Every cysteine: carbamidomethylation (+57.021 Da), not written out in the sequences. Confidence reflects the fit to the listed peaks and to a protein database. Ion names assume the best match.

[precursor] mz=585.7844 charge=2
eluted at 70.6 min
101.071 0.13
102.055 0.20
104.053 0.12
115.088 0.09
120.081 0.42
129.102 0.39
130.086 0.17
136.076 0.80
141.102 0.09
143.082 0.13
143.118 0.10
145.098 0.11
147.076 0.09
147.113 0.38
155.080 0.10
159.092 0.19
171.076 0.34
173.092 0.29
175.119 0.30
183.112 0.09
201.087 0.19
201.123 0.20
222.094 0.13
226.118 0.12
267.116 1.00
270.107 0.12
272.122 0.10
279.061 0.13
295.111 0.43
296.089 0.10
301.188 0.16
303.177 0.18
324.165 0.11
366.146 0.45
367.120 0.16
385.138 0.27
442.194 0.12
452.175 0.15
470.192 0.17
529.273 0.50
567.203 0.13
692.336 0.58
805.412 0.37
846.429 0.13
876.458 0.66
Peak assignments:
175.119  y1+
303.177  y2+
529.273  y4+
692.336  y5+
805.412  y6+
876.458  y7+
295.111  b2+
366.146  b3+
267.116  a2+
101.071  imm(Q)
102.055  imm(E)
104.053  imm(M)
136.076  imm(Y)
Putative IDs:
1. MYALYPEQR (prob. 99%)
Elemental formula: C53H79N13O15S; Error: +0.3 ppm; Matched intensity: 51%; Cleavages seen: 6 of 8; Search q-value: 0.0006; Order not fixed by the main ion series: M1-Y2, P6-E7

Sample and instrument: enzyme=trypsin. Mass spectrometer Q Exactive HF, fragmentation HCD.